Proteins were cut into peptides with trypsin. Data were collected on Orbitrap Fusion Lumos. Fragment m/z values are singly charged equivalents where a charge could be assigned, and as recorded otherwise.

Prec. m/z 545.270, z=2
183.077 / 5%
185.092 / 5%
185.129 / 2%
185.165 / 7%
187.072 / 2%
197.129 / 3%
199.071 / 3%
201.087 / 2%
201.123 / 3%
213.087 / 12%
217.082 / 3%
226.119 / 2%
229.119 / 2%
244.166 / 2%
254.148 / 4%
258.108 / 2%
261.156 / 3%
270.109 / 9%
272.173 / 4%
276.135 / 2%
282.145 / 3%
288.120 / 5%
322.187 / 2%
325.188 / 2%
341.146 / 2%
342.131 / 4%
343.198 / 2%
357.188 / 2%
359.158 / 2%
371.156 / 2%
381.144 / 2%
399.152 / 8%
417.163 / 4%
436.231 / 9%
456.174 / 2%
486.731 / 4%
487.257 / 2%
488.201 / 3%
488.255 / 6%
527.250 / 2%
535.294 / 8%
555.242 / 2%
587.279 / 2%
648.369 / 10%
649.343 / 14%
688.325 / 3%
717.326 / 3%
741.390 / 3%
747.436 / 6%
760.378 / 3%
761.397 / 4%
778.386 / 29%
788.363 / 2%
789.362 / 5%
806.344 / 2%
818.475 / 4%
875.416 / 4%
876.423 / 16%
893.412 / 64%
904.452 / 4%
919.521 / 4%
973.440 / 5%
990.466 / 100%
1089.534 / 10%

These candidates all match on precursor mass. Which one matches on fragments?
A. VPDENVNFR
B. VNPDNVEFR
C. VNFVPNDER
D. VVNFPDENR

A
Totals of matched b and y ions: 9 for A, 3 for B, 2 for C and 1 for D.

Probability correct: 99%
Fragment matches:
185.092  int(PD-CO)
197.129  b_2+
213.087  int(PD)
322.187  y_2+
342.131  int(PDE)
436.231  y_3+
456.174  int(PDEN)
486.731  y_8-H2O++
527.250  a_5+
535.294  y_4+
555.242  b_5+
649.343  y_5+
760.378  y_6-H2O+
778.386  y_6+
893.412  y_7+
973.440  y_8-NH3+
990.466  y_8+
1089.534  precursor+